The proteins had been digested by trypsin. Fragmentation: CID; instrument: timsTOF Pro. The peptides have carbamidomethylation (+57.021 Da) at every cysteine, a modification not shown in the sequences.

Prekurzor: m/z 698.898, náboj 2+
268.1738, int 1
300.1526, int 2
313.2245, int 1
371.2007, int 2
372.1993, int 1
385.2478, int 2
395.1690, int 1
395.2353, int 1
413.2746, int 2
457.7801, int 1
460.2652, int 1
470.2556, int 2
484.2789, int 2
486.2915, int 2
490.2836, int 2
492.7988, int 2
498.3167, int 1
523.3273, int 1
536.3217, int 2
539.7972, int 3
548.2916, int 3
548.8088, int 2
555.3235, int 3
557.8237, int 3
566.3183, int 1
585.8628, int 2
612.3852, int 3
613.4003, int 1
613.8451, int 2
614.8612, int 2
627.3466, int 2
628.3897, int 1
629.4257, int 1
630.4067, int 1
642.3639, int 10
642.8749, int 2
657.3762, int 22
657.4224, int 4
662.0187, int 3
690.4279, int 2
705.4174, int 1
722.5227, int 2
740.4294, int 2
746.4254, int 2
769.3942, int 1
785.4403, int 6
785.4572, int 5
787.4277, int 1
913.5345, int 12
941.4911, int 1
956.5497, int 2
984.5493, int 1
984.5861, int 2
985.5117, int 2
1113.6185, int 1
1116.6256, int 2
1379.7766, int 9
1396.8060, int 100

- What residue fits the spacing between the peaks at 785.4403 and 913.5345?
  Between the peaks lies a gap of 128.0942, matching lysine (K), for which the residue mass is 128.0950.

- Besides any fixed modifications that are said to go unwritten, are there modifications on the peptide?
  No modification to report.

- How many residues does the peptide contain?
  Its length is 13 residues.

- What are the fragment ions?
  657.3762: y6 | 785.4403: y7 | 913.5345: y8 | 984.5493: y9 | 1113.6185: y10 | 613.8451: y11^2 | 642.3639: y12^2 | 484.2789: b5 | 612.3852: b6 | 740.4294: b7 | 548.2916: y10-H2O^2 | 395.2353: b4-H2O | 1396.8060: p

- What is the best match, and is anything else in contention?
  IGIEAKQPNSAIR
Conf.: high

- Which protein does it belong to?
  Small ribosomal subunit protein uS12z (RPS23A, Q9SF35), residues 54 to 66 (shared; other genes: 3).